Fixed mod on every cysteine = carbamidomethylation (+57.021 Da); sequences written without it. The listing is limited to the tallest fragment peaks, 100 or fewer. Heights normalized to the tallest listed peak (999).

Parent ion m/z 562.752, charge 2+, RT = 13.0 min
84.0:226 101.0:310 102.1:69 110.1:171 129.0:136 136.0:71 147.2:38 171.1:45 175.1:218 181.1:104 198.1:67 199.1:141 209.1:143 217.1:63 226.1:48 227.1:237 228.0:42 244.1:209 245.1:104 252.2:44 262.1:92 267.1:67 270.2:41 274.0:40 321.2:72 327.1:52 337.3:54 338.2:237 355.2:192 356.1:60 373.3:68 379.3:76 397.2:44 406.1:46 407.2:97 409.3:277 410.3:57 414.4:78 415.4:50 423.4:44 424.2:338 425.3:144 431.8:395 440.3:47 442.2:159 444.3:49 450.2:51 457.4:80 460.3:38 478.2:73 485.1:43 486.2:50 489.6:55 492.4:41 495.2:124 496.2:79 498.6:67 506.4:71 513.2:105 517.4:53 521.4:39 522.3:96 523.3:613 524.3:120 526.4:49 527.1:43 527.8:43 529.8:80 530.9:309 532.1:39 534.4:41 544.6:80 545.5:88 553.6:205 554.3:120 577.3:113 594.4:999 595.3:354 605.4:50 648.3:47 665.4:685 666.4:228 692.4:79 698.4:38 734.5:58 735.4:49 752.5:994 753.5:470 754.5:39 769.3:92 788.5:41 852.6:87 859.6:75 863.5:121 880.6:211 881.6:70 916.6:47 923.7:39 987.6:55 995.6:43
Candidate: EDQSAANAYR (99%)
Monoisotopic mass: 1123.4894 Da
Cleavages seen: 9 of 9
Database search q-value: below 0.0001
From protein: Hyaluronan/mRNA-binding protein domain-containing protein (TGME49_321680, S8FEP1)
Taxon: Toxoplasma gondii
Observed mass: 1123.489 Da
Order not fixed by the main ion series: none
Marked peaks: 594.4 y5+, 752.5 y7+, 665.4 y6+, 523.3 y4+, 753.5 y7+ iso1, 431.8 y8-H2O++, 595.3 y5+ iso1, 409.3 y3+, 338.2 y2+, 227.1 b2-H2O+, 666.4 y6+ iso1, 175.1 y1+, 880.6 y8+, 355.2 b3-H2O+, 442.2 b4-H2O+, 863.5 y8-NH3+, 524.3 y4+ iso1, 577.3 y5-NH3+, 769.3 b8-H2O+, 321.2 y2-NH3+, 136.0 imm Y, 506.4 y4-NH3+, 881.6 y8+ iso1, 373.3 b3+, 217.1 a2+, 734.5 y7-H2O+, 410.3 y3+ iso1, 648.3 y6-NH3+, 995.6 y9+, 698.4 b7-H2O+, 460.3 b4+

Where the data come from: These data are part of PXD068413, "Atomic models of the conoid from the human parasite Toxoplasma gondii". Taxonomy: Toxoplasma gondii. The digesting enzyme was trypsin. Recorded on Orbitrap Eclipse. The fragment scans are low resolution (about ±0.5 m/z).